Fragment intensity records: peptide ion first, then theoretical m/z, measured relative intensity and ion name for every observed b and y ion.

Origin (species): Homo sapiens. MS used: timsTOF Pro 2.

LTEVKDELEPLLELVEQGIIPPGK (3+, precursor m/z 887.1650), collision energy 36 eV
301.187; 15.9% "y3"
398.240; 100.0% "y4"
511.324; 30.6% "y5"
575.845; 63.7% "y11 2+"
577.801; 15.9% "b10 2+"
624.408; 14.6% "y6"
634.343; 16.6% "b11 2+"
640.366; 29.9% "y12 2+"
681.429; 6.4% "y7"
755.406; 13.4% "b13 2+"
809.488; 40.8% "y8"
811.948; 21.7% "b14 2+"
926.003; 28.7% "b16 2+"
938.531; 31.8% "y9"
990.033; 6.4% "b17 2+"
1018.544; 14.6% "b18 2+"
1037.599; 7.6% "y10"
1057.541; 14.6% "b9"
1075.086; 29.3% "b19 2+"
1131.628; 51.6% "b20 2+"
1150.683; 21.0% "y11"
1154.594; 6.4% "b10"
1267.678; 14.0% "b11"
1380.762; 26.8% "b12"
1392.810; 14.6% "y13"

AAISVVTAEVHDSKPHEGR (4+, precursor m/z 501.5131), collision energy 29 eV
298.151; 100.0% "y5 2+"
343.198; 83.0% "b4"
498.242; 22.6% "y4"
531.757; 39.6% "y9 2+"
581.292; 49.0% "y10 2+"
595.295; 63.2% "y5"
597.312; 20.8% "b12 2+"
645.813; 23.6% "y11 2+"
681.331; 27.4% "y12 2+"
731.855; 21.7% "y13 2+"
781.390; 37.7% "y14 2+"
810.422; 51.9% "y7"
925.449; 9.4% "y8"
1062.508; 62.3% "y9"
1161.576; 11.3% "y10"

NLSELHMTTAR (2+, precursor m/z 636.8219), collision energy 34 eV
228.134; 15.9% "b2"
448.251; 15.9% "y4"
579.292; 87.0% "y5"
694.352; 73.9% "b6"
716.351; 100.0% "y6"
829.435; 15.9% "y7"
958.477; 66.7% "y8"
1045.510; 87.0% "y9"

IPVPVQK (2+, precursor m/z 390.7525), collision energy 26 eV
275.171; 75.0% "y2"
374.240; 100.0% "y3"
471.293; 77.0% "y4"
570.361; 52.0% "y5"
667.414; 10.0% "y6"

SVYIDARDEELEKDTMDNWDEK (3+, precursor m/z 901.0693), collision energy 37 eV
276.155; 17.9% "y2"
577.262; 58.9% "y4"
641.274; 42.8% "y10 2+"
691.305; 46.4% "y5"
762.338; 91.1% "y12 2+"
1005.952; 94.6% "b17 2+"
1038.420; 17.9% "y8"
1062.463; 46.4% "y17 2+"
1062.973; 46.4% "b18 2+"
1153.447; 87.5% "y9"
1176.518; 67.9% "y19 2+"
1178.532; 44.7% "b10"
1213.526; 100.0% "b20 2+"
1278.048; 91.1% "b21 2+"
1291.616; 21.4% "b11"
1410.584; 73.2% "y11"
1420.659; 50.0% "b12"
1652.711; 37.5% "y13"

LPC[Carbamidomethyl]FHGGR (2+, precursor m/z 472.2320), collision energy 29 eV
232.140; 18.8% "y2"
289.162; 43.6% "y3"
371.175; 5.9% "b3"
426.221; 100.0% "y4"
573.289; 91.1% "y5"
733.320; 57.9% "y6"
830.373; 13.4% "y7"

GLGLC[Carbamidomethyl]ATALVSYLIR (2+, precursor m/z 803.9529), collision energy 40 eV
341.218; 97.9% "b4"
651.382; 52.1% "y5"
744.371; 100.0% "b8"
750.451; 20.8% "y6"
863.535; 70.8% "y7"
934.572; 95.8% "y8"
1035.620; 85.4% "y9"
1106.657; 25.0% "y10"
1266.688; 20.8% "y11"

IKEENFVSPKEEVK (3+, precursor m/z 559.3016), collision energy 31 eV
375.224; 24.5% "y3"
408.727; 22.4% "y7 2+"
458.261; 100.0% "y8 2+"
504.266; 64.3% "y4"
588.817; 54.1% "y10 2+"
632.361; 11.2% "y5"
729.414; 46.9% "y6"
761.383; 32.6% "b6"
781.907; 86.7% "y13 2+"
816.446; 43.9% "y7"
860.451; 10.2% "b7"
915.515; 20.4% "y8"
1305.668; 25.5% "y11"

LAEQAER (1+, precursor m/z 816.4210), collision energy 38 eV
304.162; 25.5% "y2"
314.171; 51.1% "b3"
503.257; 100.0% "y4"
513.267; 51.1% "b5"
632.300; 33.0% "y5"
642.309; 44.7% "b6"